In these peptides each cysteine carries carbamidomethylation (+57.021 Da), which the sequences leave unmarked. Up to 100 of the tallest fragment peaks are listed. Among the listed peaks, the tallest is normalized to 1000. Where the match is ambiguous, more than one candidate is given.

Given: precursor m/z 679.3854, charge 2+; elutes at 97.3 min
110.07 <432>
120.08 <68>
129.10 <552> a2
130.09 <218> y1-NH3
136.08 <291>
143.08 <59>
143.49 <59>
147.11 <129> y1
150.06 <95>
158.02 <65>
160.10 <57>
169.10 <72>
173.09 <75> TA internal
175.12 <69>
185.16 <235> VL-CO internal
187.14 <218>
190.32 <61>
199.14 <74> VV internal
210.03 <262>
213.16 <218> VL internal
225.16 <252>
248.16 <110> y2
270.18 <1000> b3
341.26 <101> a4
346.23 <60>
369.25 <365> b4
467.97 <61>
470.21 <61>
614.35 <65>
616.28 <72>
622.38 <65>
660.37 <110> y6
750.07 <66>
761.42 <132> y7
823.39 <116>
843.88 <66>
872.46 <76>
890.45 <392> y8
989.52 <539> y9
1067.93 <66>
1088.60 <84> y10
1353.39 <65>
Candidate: GVLVVQ[Deamidated]TAQNVTK, 0.99
Error: -3.7 ppm
Intensity explained: 60%
Backbone bonds with an ion: 7 of 12
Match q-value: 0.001
Taxon: Helicobacter pylori
Precursor neutral mass: 1356.756 Da

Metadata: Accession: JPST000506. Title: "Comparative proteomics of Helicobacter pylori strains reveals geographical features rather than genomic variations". Bacterial cell lysates digested with trypsin, with phosphopeptide analysis; LC-MS/MS on Q Exactive and TripleTOF 5600 instruments. Sample details: organism: Helicobacter pylori. Proteolysis: trypsin.